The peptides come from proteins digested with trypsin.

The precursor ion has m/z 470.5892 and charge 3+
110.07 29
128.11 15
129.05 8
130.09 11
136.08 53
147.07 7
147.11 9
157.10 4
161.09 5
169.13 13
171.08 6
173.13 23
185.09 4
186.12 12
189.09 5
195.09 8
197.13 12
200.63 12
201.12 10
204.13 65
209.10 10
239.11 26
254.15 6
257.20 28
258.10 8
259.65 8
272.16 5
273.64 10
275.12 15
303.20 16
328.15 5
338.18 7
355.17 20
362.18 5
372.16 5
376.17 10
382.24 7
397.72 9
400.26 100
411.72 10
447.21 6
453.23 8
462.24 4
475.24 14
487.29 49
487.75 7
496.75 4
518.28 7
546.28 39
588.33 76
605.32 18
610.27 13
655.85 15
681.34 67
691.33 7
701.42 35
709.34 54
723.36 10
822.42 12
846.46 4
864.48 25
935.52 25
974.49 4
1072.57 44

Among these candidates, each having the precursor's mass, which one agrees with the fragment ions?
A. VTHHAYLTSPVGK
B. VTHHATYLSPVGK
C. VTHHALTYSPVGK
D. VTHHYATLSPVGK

Option A. Tally of matched b and y ions: 23 for A, 17 for B, 17 for C and 17 for D.

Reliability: high, 99%
Explained peaks:
- y(1)+, 147.11
- y(2)+, 204.13
- y(3)+, 303.20
- y(4)+, 400.26
- y(4)++, 200.63
- y(5)+, 487.29
- y(6)+, 588.33
- y(7)+, 701.42
- y(8)+, 864.48
- y(9)+, 935.52
- y(10)+, 1072.57
- y(11)++, 605.32
- y(12)++, 655.85
- b(2)+, 201.12
- b(3)+, 338.18
- b(4)+, 475.24
- b(5)+, 546.28
- b(5)++, 273.64
- b(6)+, 709.34
- b(6)++, 355.17
- b(7)+, 822.42
- b(7)++, 411.72
- b(8)++, 462.24
- y(1)-NH3+, 130.09
- y(2)-H2O+, 186.12
- y(4)-H2O+, 382.24
- b(6)-H2O+, 691.33
- b(8)-H2O++, 453.23
- b(9)-H2O++, 496.75
- a(2)+, 173.13
- a(5)+, 518.28
- a(6)+, 681.34
- int. VG, 157.10
- int. TS-CO, 161.09
- int. PV-CO, 169.13
- int. TS-H2O, 171.08
- int. SP, 185.09
- int. TS, 189.09
- int. PV, 197.13
- int. HA, 209.10
- int. TH, 239.11
- int. PVG, 254.15
- int. HH, 275.12
- int. HAY, 372.16
- int. THH, 376.17
- int. THHA, 447.21
- imm H, 110.07
- imm Y, 136.08